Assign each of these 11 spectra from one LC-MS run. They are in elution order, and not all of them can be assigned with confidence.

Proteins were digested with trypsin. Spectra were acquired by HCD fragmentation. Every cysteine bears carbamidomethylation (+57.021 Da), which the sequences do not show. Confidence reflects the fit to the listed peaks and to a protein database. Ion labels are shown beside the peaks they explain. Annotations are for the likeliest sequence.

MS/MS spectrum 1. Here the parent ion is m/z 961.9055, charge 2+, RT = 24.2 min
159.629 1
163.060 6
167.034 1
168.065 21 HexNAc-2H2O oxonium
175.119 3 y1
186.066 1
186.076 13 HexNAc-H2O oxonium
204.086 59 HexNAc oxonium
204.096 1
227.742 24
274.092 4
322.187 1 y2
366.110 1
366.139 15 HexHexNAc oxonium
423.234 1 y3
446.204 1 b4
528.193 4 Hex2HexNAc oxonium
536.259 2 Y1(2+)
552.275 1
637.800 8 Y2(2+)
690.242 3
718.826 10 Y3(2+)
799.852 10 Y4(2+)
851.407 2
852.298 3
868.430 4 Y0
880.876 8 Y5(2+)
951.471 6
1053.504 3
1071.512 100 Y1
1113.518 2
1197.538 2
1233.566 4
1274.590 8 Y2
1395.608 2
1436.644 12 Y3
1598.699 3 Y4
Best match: MSN[Glycan:HexNAc2Hex4]ITFR - probable
Precursor neutral mass: 1921.796 Da

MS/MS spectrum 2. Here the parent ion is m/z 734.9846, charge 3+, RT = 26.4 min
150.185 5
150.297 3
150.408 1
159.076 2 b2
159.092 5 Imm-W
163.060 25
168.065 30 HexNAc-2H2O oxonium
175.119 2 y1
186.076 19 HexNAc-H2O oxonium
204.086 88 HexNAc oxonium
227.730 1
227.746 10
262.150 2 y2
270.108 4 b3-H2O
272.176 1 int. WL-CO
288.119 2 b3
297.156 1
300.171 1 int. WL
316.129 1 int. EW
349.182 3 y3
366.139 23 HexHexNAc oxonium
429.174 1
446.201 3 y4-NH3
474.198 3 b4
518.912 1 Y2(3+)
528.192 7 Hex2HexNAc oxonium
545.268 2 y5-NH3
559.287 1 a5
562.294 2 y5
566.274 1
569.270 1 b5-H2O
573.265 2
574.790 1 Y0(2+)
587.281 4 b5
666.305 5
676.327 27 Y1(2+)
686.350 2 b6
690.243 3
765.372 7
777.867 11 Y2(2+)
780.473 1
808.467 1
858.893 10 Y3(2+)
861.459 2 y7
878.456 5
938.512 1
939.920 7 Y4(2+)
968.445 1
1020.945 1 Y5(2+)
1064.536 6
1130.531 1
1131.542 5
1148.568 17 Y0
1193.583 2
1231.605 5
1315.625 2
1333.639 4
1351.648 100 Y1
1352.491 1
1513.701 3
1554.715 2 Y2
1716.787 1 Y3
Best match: GTEWLVN[Glycan:HexNAc2Hex4]SSR - probable
Precursor neutral mass: 2201.932 Da

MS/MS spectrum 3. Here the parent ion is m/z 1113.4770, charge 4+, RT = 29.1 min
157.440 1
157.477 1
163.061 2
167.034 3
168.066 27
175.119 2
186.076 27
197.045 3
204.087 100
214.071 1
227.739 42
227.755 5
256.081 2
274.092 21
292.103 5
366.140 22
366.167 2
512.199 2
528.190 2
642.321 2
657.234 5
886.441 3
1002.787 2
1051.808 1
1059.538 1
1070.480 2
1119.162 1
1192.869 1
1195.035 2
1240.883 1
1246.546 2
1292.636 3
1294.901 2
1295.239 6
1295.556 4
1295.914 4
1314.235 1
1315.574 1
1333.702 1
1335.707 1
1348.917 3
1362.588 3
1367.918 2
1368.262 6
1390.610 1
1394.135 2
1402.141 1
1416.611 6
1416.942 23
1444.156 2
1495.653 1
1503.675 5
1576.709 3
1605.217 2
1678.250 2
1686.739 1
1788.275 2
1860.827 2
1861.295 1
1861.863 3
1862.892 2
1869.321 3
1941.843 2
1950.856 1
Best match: not identified
Precursor neutral mass: 4449.879 Da

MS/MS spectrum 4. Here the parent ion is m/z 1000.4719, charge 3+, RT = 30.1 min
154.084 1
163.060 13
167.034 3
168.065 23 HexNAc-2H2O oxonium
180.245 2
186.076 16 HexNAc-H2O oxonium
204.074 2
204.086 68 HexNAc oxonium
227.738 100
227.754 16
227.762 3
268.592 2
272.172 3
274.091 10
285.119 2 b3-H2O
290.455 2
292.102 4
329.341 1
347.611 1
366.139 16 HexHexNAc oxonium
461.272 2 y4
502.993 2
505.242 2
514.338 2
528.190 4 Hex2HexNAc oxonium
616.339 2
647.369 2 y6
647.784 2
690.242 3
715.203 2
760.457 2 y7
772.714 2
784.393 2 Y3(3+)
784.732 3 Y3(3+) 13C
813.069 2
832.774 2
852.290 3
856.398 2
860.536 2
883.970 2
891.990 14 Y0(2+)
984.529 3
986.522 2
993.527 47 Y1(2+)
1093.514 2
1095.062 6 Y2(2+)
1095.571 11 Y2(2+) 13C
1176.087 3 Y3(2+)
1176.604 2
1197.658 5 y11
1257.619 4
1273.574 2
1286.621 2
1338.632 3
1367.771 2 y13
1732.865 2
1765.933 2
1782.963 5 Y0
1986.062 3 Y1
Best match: NSTIAVNSHVISVSINK plus an N-glycan near 1216 Da; its composition is open - probable
Precursor neutral mass: 2998.394 Da

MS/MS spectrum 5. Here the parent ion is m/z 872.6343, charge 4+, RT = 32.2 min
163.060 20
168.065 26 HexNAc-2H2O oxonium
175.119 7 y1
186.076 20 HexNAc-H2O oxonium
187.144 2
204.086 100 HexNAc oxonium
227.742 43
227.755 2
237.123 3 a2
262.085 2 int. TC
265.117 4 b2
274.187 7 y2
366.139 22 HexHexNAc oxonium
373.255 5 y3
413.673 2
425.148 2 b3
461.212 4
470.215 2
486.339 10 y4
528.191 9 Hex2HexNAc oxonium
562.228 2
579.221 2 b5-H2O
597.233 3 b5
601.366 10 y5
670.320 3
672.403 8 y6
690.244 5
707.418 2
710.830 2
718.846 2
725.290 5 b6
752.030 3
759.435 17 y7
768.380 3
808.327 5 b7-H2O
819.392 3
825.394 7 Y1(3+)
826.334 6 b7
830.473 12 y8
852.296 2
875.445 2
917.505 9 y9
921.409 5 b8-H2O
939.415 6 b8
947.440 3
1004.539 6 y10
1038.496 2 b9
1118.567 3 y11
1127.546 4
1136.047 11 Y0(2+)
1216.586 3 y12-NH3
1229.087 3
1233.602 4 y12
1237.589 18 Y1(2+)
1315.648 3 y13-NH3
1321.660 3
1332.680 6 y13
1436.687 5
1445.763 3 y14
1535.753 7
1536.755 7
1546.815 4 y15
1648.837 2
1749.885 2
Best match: YTCTAQTIVDN[Glycan:HexNAc2Hex5]SSASADLVVR - probable
Precursor neutral mass: 3486.508 Da

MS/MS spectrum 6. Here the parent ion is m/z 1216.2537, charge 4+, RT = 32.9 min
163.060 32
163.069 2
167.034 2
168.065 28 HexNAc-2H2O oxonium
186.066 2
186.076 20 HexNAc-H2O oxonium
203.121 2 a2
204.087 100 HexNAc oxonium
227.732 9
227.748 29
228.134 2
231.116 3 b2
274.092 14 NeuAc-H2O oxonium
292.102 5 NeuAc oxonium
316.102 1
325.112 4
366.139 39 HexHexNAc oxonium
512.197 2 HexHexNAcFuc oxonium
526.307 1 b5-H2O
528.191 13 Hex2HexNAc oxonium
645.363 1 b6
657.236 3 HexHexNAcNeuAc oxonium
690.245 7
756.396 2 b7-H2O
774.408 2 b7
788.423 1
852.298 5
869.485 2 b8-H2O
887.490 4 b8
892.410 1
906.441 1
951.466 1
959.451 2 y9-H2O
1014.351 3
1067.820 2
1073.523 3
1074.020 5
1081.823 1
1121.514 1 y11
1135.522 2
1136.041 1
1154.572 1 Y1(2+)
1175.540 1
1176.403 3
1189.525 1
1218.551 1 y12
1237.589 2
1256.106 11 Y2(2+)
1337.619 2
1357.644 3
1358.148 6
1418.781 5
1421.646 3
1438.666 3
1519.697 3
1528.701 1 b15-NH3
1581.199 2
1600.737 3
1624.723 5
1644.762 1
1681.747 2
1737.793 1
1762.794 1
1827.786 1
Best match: MVVTLTELPSGNDTSGLENK plus an N-glycan near 2757 Da; its composition is open - probable
Precursor neutral mass: 4860.986 Da

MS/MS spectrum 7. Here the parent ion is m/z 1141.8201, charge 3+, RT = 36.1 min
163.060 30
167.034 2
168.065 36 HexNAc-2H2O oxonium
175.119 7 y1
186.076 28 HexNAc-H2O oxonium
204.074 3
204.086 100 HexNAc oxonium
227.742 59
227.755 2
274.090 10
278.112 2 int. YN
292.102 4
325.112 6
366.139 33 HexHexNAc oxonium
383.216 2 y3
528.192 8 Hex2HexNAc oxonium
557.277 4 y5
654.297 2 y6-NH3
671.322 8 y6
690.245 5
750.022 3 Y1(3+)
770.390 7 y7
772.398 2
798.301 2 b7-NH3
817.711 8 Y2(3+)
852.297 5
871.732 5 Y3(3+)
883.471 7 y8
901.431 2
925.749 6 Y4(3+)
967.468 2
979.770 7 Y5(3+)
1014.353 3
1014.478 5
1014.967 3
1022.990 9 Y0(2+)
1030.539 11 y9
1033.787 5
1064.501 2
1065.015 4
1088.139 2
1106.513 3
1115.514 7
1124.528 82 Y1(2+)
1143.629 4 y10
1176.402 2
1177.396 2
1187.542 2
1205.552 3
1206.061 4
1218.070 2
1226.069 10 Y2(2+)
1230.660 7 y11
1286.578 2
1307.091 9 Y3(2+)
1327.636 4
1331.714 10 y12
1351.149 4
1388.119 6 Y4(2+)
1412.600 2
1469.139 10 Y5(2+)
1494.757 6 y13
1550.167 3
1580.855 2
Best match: DGTYNYTSLFLVNSSAHR carrying about 1378 Da of N-glycan of unsettled composition - probable
Precursor neutral mass: 3422.438 Da

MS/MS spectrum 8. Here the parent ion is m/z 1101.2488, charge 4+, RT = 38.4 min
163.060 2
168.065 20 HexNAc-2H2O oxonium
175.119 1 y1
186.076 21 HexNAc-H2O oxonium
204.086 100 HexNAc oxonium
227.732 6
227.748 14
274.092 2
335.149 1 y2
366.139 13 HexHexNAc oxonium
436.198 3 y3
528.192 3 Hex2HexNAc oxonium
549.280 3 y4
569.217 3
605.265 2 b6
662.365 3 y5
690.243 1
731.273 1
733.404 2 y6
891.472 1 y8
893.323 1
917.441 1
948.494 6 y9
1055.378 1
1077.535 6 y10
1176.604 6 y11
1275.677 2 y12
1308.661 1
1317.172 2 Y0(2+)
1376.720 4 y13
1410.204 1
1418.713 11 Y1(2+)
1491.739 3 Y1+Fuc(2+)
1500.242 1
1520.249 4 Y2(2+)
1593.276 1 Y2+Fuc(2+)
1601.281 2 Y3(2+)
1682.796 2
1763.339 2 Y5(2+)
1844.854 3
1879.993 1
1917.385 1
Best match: GSQGQFPLTQN[Glycan:HexNAc4Hex5Fuc1]VTVVEGGTAILTCR - probable
Precursor neutral mass: 4400.966 Da

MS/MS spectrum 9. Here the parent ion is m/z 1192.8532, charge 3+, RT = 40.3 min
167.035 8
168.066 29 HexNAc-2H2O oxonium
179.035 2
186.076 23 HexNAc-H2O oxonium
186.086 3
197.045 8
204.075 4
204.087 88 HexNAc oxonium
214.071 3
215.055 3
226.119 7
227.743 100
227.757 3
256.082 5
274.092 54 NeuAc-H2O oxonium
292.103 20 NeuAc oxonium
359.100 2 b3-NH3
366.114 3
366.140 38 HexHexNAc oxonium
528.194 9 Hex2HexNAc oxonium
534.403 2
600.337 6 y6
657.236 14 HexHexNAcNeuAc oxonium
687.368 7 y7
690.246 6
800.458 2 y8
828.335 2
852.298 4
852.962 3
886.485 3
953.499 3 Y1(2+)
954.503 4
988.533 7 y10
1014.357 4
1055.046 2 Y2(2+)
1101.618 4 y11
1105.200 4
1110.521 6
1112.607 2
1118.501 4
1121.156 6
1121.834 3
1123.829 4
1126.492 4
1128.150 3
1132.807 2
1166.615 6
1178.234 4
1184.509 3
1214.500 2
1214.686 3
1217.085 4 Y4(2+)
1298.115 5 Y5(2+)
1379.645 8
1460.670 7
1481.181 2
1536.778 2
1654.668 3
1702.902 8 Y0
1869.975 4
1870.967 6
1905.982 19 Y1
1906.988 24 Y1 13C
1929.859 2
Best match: N[Glycan:HexNAc3Hex6NeuAc1]CTLLLSTLSPELGGK picked at isotope +1 - probable
Precursor neutral mass: 3575.538 Da (M+1 peak)

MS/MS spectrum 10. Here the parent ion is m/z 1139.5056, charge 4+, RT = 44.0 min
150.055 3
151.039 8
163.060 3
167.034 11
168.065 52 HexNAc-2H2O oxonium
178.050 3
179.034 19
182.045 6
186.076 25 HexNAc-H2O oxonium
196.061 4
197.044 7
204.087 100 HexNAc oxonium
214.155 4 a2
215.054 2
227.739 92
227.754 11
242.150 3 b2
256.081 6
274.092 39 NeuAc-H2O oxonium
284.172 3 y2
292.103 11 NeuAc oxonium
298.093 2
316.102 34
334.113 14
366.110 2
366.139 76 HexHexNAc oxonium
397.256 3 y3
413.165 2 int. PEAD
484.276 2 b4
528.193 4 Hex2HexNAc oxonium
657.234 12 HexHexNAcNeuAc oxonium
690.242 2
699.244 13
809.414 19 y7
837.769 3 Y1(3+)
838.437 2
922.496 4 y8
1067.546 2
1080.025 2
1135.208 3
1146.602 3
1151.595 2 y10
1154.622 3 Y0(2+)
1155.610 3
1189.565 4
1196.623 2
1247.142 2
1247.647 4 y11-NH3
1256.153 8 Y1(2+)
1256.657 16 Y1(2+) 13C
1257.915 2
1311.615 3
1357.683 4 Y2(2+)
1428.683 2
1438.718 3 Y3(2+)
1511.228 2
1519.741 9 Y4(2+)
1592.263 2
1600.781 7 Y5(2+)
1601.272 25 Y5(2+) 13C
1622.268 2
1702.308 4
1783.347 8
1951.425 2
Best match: QILEGLEFN[Glycan:HexNAc5Hex4NeuAc2]LTQIPEADIHK picked at isotope +1 - probable
Precursor neutral mass: 4553.993 Da (M+1 peak)

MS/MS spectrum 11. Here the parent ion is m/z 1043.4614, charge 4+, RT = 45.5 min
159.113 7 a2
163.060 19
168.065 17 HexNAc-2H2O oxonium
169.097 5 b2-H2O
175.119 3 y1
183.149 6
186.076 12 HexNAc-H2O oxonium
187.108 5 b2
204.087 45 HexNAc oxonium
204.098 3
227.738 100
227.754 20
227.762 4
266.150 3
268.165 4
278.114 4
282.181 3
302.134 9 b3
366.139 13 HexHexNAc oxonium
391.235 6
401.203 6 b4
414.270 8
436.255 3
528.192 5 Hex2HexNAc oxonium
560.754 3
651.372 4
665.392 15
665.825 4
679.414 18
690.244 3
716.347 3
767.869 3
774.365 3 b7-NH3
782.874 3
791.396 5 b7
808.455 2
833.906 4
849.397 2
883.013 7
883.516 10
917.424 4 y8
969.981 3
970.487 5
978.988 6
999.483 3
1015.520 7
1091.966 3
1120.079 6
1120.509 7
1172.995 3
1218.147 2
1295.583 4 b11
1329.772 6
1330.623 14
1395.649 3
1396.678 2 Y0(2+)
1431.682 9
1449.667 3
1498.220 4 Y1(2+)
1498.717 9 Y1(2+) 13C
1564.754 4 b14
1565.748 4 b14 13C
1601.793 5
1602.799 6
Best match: SVDVYNIMCNVVGITPLPNN[Glycan:HexNAc2Hex6]GSWSR - probable
Precursor neutral mass: 4169.816 Da